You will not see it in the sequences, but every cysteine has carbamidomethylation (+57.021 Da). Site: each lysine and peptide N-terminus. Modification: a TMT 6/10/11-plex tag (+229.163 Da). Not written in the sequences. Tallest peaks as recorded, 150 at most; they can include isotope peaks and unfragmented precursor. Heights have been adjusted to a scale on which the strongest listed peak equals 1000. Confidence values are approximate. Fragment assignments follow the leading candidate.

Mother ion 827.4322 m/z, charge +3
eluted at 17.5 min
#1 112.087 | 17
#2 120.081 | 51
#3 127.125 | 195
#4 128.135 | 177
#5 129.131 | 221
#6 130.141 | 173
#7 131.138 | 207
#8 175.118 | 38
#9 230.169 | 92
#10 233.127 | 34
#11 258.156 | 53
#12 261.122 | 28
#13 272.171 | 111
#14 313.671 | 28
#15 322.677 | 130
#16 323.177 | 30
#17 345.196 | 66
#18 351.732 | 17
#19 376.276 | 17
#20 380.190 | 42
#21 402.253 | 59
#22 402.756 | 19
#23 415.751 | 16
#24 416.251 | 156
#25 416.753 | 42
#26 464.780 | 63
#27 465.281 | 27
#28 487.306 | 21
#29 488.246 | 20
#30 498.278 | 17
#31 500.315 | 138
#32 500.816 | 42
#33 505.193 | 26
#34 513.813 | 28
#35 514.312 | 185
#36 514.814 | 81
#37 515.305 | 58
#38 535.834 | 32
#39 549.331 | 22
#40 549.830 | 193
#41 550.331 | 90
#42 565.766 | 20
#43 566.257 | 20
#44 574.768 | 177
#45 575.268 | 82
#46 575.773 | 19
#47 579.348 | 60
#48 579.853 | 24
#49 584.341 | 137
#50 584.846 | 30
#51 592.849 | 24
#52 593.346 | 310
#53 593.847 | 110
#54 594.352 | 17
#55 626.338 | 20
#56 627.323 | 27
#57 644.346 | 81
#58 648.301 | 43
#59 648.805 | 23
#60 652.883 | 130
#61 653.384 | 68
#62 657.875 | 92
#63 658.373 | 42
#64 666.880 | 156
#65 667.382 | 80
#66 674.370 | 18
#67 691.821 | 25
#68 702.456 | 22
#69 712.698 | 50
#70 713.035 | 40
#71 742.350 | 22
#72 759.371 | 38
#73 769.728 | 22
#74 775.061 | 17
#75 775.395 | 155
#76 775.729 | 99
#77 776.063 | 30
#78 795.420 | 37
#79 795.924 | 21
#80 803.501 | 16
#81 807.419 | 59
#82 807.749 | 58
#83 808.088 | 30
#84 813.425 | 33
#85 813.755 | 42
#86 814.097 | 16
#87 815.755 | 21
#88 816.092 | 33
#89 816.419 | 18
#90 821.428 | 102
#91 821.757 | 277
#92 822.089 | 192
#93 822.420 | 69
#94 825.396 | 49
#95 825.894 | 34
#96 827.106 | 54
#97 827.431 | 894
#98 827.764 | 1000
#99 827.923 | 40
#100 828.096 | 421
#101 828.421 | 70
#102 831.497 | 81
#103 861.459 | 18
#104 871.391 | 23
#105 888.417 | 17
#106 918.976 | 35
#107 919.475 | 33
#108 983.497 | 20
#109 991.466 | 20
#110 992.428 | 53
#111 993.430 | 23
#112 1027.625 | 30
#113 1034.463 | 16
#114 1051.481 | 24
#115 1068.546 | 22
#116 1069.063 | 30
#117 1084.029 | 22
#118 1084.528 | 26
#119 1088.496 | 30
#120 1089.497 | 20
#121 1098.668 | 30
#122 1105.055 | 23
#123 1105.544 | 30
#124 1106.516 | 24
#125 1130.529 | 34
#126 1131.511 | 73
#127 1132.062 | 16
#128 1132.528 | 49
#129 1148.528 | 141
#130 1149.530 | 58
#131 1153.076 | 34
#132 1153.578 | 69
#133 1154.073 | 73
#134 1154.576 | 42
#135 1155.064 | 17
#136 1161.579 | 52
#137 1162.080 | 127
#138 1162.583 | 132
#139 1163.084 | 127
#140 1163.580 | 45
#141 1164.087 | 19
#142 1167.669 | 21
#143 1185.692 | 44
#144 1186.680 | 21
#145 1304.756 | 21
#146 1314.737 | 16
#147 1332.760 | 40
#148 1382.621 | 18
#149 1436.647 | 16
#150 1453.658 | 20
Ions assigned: [(112.087, "imm(R-17)"), (120.081, "imm(F)"), (127.125, "reporter"), (128.135, "reporter"), (129.131, "reporter"), (130.141, "reporter"), (131.138, "reporter"), (175.118, "y_1"), (230.169, "cleaved tag"), (233.127, "int PY-28"), (258.156, "y_4^2"), (261.122, "int PY"), (272.171, "y_2"), (313.671, "y_5-18^2"), (322.677, "y_5^2"), (323.177, "y_5^2 isotope"), (345.196, "b_1"), (351.732, "b_2^2"), (380.190, "y_6^2"), (416.251, "b_3^2"), (416.753, "b_3^2 isotope"), (464.780, "b_4^2"), (465.281, "b_4^2 isotope"), (487.306, "int KE"), (498.278, "y_4-17"), (505.193, "int PYED"), (514.312, "b_5^2"), (514.814, "b_5^2 isotope"), (515.305, "y_4"), (549.830, "b_6^2"), (550.331, "b_6^2 isotope"), (565.766, "y_9-18^2"), (566.257, "y_9-17^2"), (574.768, "y_9^2"), (575.268, "y_9^2 isotope"), (575.773, "y_9^2 2nd isotope"), (584.341, "b_7-18^2"), (584.846, "b_7-18^2 isotope"), (593.346, "b_7^2"), (593.847, "b_7^2 isotope"), (594.352, "b_7^2 2nd isotope"), (626.338, "y_5-18"), (627.323, "y_5-17"), (644.346, "y_5"), (648.301, "y_10^2"), (648.805, "y_10^2 isotope"), (657.875, "b_8-18^2"), (658.373, "b_8-18^2 isotope"), (666.880, "b_8^2"), (667.382, "b_8^2 isotope"), (691.821, "y_11^2"), (702.456, "b_2"), (712.698, "y_16^3"), (713.035, "y_16^3 isotope"), (742.350, "y_6-17"), (759.371, "y_6"), (803.501, "a_3"), (821.428, "parent-18^3"), (821.757, "parent-17^3"), (822.089, "parent-17^3 isotope"), (822.420, "parent-17^3 2nd isotope"), (825.396, "y_14^2"), (825.894, "y_14^2 isotope"), (827.431, "parent^3"), (827.764, "parent^3 isotope"), (828.096, "parent^3 2nd isotope"), (831.497, "b_3"), (861.459, "b_11^2"), (871.391, "y_7-17"), (888.417, "y_7"), (918.976, "b_12^2"), (919.475, "b_12^2 isotope"), (983.497, "b_13^2"), (1027.625, "b_5"), (1034.463, "y_8-17"), (1051.481, "y_8"), (1068.546, "y_16^2"), (1098.668, "b_6"), (1105.055, "b_15^2"), (1130.529, "y_9-18"), (1131.511, "y_9-17"), (1148.528, "y_9"), (1149.530, "y_9 isotope"), (1153.578, "b_16^2"), (1154.073, "b_16^2 isotope"), (1154.576, "b_16^2 2nd isotope"), (1167.669, "b_7-18"), (1185.692, "b_7"), (1304.756, "a_8"), (1314.737, "b_8-18"), (1332.760, "b_8"), (1382.621, "y_11"), (1436.647, "y_12-17"), (1453.658, "y_12")]
Sequence: DKEPVASFPYEDESRPR (99%)
Chemical formula: C104[13C]8H172N26[15N]2O35
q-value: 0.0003
From protein: Splicing factor 45 (RBM17, A0A8V0XUL9)
Residues: 185-201
Organism: Gallus gallus
Precursor neutral mass: 2479.275 Da
Order not shown by the fragments: S14-R15

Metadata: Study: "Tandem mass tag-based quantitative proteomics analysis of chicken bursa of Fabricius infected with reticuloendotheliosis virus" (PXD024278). The analysed material came from Gallus gallus. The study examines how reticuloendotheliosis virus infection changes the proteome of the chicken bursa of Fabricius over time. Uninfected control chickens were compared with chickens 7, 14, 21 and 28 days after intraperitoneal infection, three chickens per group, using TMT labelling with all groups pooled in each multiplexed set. Recorded for this sample: strain: specific-pathogen-free chicken; material: bursa of Fabricius; fraction: 5. Protease for the digest: trypsin. The instrument in this experiment was Q Exactive Plus; ions were fragmented by HCD.